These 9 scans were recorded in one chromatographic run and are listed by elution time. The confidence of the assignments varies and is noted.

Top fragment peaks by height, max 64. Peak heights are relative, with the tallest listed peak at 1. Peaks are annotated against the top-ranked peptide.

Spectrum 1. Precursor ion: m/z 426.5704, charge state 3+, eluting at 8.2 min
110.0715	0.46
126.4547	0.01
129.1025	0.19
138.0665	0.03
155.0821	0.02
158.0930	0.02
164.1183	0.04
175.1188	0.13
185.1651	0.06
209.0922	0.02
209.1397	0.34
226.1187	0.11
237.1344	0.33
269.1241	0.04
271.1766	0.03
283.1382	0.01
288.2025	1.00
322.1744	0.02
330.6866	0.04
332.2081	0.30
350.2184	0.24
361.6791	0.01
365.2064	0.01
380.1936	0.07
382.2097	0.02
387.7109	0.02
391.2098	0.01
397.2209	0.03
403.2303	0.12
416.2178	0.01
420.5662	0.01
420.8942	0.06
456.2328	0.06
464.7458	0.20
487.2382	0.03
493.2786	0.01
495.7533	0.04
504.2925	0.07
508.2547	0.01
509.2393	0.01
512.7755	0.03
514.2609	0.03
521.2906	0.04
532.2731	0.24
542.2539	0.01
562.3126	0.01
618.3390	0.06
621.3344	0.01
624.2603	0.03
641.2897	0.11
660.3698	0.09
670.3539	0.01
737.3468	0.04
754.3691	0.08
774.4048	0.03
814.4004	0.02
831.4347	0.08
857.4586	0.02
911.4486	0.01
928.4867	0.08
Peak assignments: {"110.0715": "imm. H", "155.0821": "int(PG)", "158.0930": "y1-NH3", "175.1188": "y1", "209.1397": "a2", "237.1344": "b2", "269.1241": "int(PGN)", "271.1766": "y2-NH3", "288.2025": "y2", "322.1744": "y5-NH3²⁺", "330.6866": "y5²⁺", "332.2081": "b3-H2O", "350.2184": "b3", "365.2064": "b7-NH3²⁺", "382.2097": "int(LPGN)", "387.7109": "y6²⁺", "397.2209": "int(PGNK)", "403.2303": "y3", "416.2178": "y7²⁺", "420.5662": "precursor-H2O³⁺", "420.8942": "precursor-NH3³⁺", "456.2328": "y8-NH3²⁺", "464.7458": "y8²⁺", "487.2382": "b9-NH3²⁺", "495.7533": "b9²⁺", "504.2925": "b5", "512.7755": "y9-NH3²⁺", "514.2609": "y4-H2O", "521.2906": "y9²⁺", "532.2731": "y4", "562.3126": "y10-NH3²⁺", "618.3390": "b6", "641.2897": "int(PGNKED)", "660.3698": "y5", "774.4048": "y6", "814.4004": "y7-NH3", "831.4347": "y7", "857.4586": "b8-H2O", "911.4486": "y8-NH3", "928.4867": "y8"}
Call: HVLPGNKEDIR - 0.99
Calculated mass: 1276.6888 Da; Protein's organism: Sordaria macrospora; Order taken from the database: H1-V2

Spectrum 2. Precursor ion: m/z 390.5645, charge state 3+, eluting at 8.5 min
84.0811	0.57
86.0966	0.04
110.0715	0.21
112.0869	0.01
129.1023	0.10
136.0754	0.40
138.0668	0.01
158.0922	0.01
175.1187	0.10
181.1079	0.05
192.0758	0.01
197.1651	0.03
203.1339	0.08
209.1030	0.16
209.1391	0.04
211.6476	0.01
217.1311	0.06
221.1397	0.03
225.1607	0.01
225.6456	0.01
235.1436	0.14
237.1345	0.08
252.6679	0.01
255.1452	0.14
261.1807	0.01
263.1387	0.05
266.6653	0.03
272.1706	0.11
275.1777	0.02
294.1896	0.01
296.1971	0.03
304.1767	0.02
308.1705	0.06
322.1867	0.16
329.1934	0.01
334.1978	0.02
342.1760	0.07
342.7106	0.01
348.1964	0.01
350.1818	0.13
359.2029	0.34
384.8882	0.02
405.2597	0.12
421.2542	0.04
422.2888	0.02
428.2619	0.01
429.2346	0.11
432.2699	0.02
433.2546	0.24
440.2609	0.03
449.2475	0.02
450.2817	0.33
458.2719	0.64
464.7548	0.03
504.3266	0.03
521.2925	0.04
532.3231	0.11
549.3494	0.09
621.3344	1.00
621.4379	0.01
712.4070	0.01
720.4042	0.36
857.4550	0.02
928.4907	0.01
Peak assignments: {"84.0811": "imm. K-NH3", "86.0966": "imm. L/I", "110.0715": "imm. H", "112.0869": "imm. R-NH3", "136.0754": "imm. Y", "158.0922": "y1-NH3", "175.1187": "y1", "181.1079": "int(AH-CO)", "209.1030": "int(AH)", "209.1391": "int(HV-CO)", "217.1311": "b4-NH3²⁺", "225.1607": "b2-NH3", "225.6456": "b4²⁺", "235.1436": "int(VY-CO)", "237.1345": "int(HV)", "255.1452": "y2-NH3", "263.1387": "int(VY)", "266.6653": "b5-NH3²⁺", "272.1706": "y2", "275.1777": "b5²⁺", "296.1971": "b3-NH3", "308.1705": "int(AHV)", "322.1867": "int(LAH)", "342.1760": "y3-NH3", "348.1964": "b6-NH3²⁺", "359.2029": "y3", "384.8882": "precursor-NH3³⁺", "421.2542": "int(LAHV)", "422.2888": "a4", "429.2346": "y7²⁺", "432.2699": "b4-H2O", "433.2546": "b4-NH3", "440.2609": "y4-H2O", "450.2817": "b4", "458.2719": "y4", "464.7548": "y8²⁺", "521.2925": "y9²⁺", "532.3231": "b5-NH3", "549.3494": "b5", "621.3344": "y5", "712.4070": "b6", "720.4042": "y6", "857.4550": "y7", "928.4907": "y8"}
Call: KLAHVYVSPR - 0.99
Calculated mass: 1168.6717 Da; Protein's organism: Sordaria macrospora; Order taken from the database: none

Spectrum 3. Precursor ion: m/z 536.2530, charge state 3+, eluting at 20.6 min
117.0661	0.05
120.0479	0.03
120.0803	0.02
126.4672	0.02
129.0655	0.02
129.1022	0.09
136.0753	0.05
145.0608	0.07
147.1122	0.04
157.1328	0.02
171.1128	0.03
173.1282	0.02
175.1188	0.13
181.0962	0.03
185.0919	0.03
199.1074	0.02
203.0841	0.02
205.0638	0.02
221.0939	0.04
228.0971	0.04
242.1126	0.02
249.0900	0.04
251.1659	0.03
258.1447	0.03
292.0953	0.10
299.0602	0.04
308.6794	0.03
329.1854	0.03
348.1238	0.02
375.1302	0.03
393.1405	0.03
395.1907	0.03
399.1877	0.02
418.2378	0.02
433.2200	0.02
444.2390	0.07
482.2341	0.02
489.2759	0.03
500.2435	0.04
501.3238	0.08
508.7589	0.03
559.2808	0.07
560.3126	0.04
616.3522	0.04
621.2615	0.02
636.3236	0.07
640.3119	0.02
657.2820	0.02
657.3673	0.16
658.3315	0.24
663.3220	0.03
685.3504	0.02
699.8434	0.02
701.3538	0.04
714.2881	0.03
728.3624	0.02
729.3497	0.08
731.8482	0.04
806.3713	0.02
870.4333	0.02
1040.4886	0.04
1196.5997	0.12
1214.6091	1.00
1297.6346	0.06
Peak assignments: {"117.0661": "a2", "145.0608": "b2", "171.1128": "int(AV)", "175.1188": "y1", "181.0962": "int(TP-H2O)", "199.1074": "int(TP)", "205.0638": "int(GM[Oxidation])", "221.0939": "int(M[Oxidation]T-CO)", "228.0971": "b3-CH4SO", "249.0900": "int(M[Oxidation]T)", "251.1659": "y4²⁺", "292.0953": "b3", "308.6794": "y5²⁺", "375.1302": "b4-H2O", "393.1405": "b4", "399.1877": "int(PTEA)", "444.2390": "y8²⁺", "500.2435": "y9-NH3²⁺", "501.3238": "y4", "508.7589": "y9²⁺", "559.2808": "y10²⁺", "616.3522": "y5", "658.3315": "y12²⁺", "728.3624": "y6-NH3", "731.8482": "y13²⁺", "870.4333": "y8-NH3", "1196.5997": "y11-H2O", "1214.6091": "y11", "1297.6346": "y12-H2O"}
Call: SGM[Oxidation]TPTEAAEDAVRR - 0.99
Calculated mass: 1605.7417 Da; Protein's organism: Sordaria macrospora; Order taken from the database: S1-G2, A8-E10, A12-R14

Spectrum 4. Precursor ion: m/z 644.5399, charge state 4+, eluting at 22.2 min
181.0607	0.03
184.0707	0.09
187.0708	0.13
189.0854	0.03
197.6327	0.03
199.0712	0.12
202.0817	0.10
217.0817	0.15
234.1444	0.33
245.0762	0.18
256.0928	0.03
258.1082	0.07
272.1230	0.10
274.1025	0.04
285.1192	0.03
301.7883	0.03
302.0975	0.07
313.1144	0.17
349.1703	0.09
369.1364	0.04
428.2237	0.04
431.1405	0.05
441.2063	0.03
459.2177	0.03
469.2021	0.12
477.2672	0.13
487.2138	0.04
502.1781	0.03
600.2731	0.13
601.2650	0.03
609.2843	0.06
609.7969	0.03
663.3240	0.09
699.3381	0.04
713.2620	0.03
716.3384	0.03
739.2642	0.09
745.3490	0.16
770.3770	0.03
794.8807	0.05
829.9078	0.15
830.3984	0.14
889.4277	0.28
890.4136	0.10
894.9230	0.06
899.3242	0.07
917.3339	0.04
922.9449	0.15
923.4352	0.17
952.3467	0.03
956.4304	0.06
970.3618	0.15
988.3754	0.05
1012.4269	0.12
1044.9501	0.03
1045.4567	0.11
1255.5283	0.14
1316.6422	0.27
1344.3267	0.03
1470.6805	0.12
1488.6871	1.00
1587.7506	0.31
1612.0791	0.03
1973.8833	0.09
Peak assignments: {"184.0707": "b3-H2O", "187.0708": "int(EG)", "189.0854": "int(SE-CO)", "199.0712": "int(SE-H2O)", "202.0817": "b3", "217.0817": "int(SE)", "234.1444": "y2", "245.0762": "int(DE)", "256.0928": "int(GSE-H2O)", "258.1082": "int(GEA)", "272.1230": "int(GVD)", "274.1025": "int(GSE)", "302.0975": "int(DEG)", "313.1144": "b4-H2O", "349.1703": "y3", "428.2237": "int(DVGR)", "431.1405": "int(DEGE)", "459.2177": "a6", "469.2021": "b6-H2O", "477.2672": "y4", "487.2138": "b6", "609.2843": "y11²⁺", "663.3240": "y6", "713.2620": "b8-H2O", "716.3384": "y13²⁺", "829.9078": "y16²⁺", "889.4277": "y8", "899.3242": "b10-H2O", "917.3339": "b10", "922.9449": "y18²⁺", "970.3618": "b11-H2O", "988.3754": "b11", "1044.9501": "y20²⁺", "1316.6422": "y12", "1470.6805": "y14-H2O", "1488.6871": "y14", "1587.7506": "y15", "1973.8833": "y19"}
Call: GGSEGVDEGEAVGDVGRDPEADKDSK - 0.99
Calculated mass: 2574.1318 Da; Protein's organism: Sordaria macrospora; Order taken from the database: G1-S3, E4-V6, G9-E10, G16-D18, P19-E20, A21-D22, S25-K26

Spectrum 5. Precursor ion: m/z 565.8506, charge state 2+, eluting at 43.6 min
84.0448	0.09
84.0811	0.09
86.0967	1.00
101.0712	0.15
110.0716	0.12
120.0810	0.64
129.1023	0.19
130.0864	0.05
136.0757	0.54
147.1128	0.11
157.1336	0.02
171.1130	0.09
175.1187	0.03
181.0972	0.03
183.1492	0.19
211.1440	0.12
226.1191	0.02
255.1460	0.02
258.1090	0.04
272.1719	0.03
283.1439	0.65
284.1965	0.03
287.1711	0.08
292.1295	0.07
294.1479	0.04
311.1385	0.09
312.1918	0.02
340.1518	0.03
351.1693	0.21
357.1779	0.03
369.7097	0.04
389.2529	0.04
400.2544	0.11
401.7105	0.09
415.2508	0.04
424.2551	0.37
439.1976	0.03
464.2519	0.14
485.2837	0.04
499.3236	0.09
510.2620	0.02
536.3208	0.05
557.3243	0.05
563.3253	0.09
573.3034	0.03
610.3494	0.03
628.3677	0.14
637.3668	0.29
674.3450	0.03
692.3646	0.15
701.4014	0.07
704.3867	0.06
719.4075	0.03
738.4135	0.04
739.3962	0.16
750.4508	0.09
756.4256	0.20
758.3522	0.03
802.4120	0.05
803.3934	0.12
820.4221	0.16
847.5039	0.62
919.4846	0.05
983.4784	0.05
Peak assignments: {"84.0811": "imm. K-NH3", "86.0967": "imm. L/I", "120.0810": "imm. F", "129.1023": "y1-H2O", "130.0864": "y1-NH3", "147.1128": "y1", "171.1130": "b2", "183.1492": "int(IP-CO)", "211.1440": "int(IP)", "284.1965": "b3", "312.1918": "int(PIT)", "389.2529": "y3", "415.2508": "y7-H2O²⁺", "424.2551": "y7²⁺", "536.3208": "y4", "573.3034": "int(PITFN)", "637.3668": "y5", "701.4014": "int(PITFNK)", "750.4508": "y6", "847.5039": "y7"}
Call: LGIPITFNKK - 0.99
Calculated mass: 1129.6859 Da; Protein's organism: Sordaria macrospora; Order taken from the database: L1-G2, N8-K9
Looks chimeric with: FYQEVLGM[Oxidation]K (2+), giving y2 294.1479, b2 311.1385, y3 351.1693, b3 439.1976, y4 464.2519, y5 563.3253, y6 692.3646, y7 820.4221

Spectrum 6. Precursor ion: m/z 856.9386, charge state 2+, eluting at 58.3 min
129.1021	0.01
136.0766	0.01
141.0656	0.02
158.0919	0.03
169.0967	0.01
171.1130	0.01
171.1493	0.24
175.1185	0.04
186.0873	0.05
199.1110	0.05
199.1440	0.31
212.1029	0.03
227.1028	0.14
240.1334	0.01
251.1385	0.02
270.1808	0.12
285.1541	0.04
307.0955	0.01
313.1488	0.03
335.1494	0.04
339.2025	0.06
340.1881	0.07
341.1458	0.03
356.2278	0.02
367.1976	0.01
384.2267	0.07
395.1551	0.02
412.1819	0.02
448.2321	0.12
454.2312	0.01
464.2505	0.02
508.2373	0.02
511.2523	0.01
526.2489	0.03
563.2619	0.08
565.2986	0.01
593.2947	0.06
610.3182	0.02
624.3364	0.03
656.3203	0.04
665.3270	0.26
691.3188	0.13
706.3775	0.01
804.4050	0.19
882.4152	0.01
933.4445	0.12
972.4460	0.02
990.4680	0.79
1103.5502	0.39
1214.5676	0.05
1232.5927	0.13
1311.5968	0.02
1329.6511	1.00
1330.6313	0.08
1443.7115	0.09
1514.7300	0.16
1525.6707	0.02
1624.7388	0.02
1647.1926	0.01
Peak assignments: {"158.0919": "y1-NH3", "171.1130": "int(VA)", "171.1493": "a2", "175.1185": "y1", "186.0873": "int(AN)", "199.1440": "b2", "212.1029": "int(NP)", "227.1028": "int(PE)", "270.1808": "b3", "285.1541": "int(VAN)", "335.1494": "y2", "340.1881": "int(PEL)", "341.1458": "int(NPE)", "356.2278": "a4", "367.1976": "b4-NH3", "384.2267": "b4", "412.1819": "int(ANPE)", "448.2321": "y3", "454.2312": "int(NPEL)", "464.2505": "b5-NH3", "526.2489": "int(PELGE)", "563.2619": "y4", "593.2947": "b6-NH3", "610.3182": "b6", "656.3203": "y11-H2O²⁺", "665.3270": "y11²⁺", "691.3188": "y5", "706.3775": "b7-NH3", "804.4050": "y6", "933.4445": "y7", "990.4680": "y8", "1103.5502": "y9", "1232.5927": "y10", "1329.6511": "y11", "1514.7300": "y13"}
Call: VVANPELGEIQDLC[Carbamidomethyl]R - 0.99
Calculated mass: 1711.8563 Da; Protein's organism: Sordaria macrospora; Order taken from the database: none

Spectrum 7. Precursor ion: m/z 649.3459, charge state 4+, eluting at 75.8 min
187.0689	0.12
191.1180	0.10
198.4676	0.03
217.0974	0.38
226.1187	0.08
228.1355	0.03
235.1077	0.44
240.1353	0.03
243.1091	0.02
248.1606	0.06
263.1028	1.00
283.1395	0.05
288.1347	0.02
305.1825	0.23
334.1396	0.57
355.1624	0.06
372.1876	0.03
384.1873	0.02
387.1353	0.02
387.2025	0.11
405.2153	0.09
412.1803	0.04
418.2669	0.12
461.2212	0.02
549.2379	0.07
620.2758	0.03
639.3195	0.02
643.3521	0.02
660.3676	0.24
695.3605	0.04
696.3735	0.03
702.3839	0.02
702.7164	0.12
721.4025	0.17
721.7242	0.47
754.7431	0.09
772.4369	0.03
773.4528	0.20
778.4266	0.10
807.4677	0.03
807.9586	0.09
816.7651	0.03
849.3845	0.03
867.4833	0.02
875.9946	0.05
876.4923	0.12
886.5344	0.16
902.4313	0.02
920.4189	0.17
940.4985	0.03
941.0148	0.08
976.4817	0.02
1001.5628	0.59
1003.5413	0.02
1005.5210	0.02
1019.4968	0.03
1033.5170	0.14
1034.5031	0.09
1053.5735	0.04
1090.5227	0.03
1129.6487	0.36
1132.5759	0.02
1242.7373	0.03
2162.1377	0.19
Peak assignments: {"226.1187": "int(PQ)", "228.1355": "int(IN)", "235.1077": "a2", "243.1091": "int(NQ)", "248.1606": "y2", "263.1028": "b2", "283.1395": "int(GPQ)", "305.1825": "y3", "334.1396": "b3", "355.1624": "int(PQE)", "372.1876": "int(ATQA)", "412.1803": "int(GPQE)", "418.2669": "y4", "660.3676": "y6", "702.3839": "y19³⁺", "773.4528": "y7", "807.4677": "y15²⁺", "867.4833": "y16-NH3²⁺", "875.9946": "y16²⁺", "886.5344": "y8", "1001.5628": "y9", "1129.6487": "y10", "1242.7373": "y11", "2162.1377": "y20"}
Call: FDAVGPQEHATQALKDLINQIGTK - 0.99
Calculated mass: 2593.3500 Da; Protein's organism: Sordaria macrospora; Order taken from the database: F1-D2, P6-E8, A10-A13, N19-Q20, T23-K24

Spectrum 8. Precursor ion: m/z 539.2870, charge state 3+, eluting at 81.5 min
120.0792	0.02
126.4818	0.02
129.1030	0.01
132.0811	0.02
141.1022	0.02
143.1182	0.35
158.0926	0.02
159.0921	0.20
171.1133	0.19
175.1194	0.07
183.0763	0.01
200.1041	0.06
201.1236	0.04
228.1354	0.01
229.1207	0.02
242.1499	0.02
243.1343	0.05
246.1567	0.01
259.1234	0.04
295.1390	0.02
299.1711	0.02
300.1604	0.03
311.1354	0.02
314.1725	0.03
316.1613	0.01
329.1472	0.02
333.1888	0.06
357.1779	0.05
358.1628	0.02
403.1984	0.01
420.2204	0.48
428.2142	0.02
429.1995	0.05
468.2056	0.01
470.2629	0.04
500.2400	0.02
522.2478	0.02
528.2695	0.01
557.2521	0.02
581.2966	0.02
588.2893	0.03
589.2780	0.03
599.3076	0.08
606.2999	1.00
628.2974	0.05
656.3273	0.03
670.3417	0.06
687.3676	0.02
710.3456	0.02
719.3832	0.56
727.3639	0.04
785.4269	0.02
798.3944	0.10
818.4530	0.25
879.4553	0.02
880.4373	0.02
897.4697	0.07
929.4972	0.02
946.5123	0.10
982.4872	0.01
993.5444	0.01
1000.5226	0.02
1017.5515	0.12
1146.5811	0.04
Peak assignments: {"143.1182": "a2", "158.0926": "y1-NH3", "159.0921": "imm. W", "171.1133": "b2", "175.1194": "y1", "200.1041": "int(AQ)", "201.1236": "int(DL-CO)", "228.1354": "int(QV)", "229.1207": "int(DL)", "242.1499": "b3", "243.1343": "int(LE)", "246.1567": "y2", "295.1390": "y5-NH3²⁺", "299.1711": "int(AQV)", "311.1354": "int(EAQ-H2O)", "314.1725": "int(LEA)", "316.1613": "y3-NH3", "329.1472": "int(EAQ)", "333.1888": "y3", "357.1779": "b4", "358.1628": "int(DLE)", "403.1984": "y4-NH3", "420.2204": "y4", "428.2142": "int(EAQV)", "429.1995": "int(ADLE)", "470.2629": "b5", "581.2966": "b6-H2O", "588.2893": "y5-H2O", "589.2780": "y5-NH3", "599.3076": "b6", "606.2999": "y5", "670.3417": "b7", "719.3832": "y6", "798.3944": "b8", "818.4530": "y7", "879.4553": "b9-H2O", "880.4373": "b9-NH3", "897.4697": "b9", "946.5123": "y8", "1000.5226": "y9-NH3", "1017.5515": "y9"}
Call: GLADLEAQVLWSSAR - 0.99
Calculated mass: 1614.8366 Da; Protein's organism: Sordaria macrospora; Order taken from the database: G1-L2

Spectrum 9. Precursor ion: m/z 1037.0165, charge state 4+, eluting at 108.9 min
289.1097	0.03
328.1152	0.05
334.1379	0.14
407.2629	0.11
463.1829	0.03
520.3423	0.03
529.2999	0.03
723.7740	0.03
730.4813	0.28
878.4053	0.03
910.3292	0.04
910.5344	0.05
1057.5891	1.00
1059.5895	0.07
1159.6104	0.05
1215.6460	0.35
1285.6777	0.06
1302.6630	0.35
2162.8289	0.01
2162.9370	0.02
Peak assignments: {"334.1379": "b3", "407.2629": "y3", "463.1829": "b4", "520.3423": "y4", "529.2999": "y9²⁺", "730.4813": "y6", "910.3292": "b9", "1057.5891": "y9", "1215.6460": "y11", "1285.6777": "y12-NH3", "1302.6630": "y12"}
Call: DAFESGSESYQDIAALSARQVLGATQFSGTPDDPIIFLK - 0.60

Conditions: The biological material was derived from Sordaria macrospora. Conditions of this sample: strain: R19027 (wild type); genotype: wild type; genome: PRJNA391581; material: mycelium; time: 7 days; medium: BMM liquid medium; method: trypsin digestion, pH 8. For digestion, trypsin was used.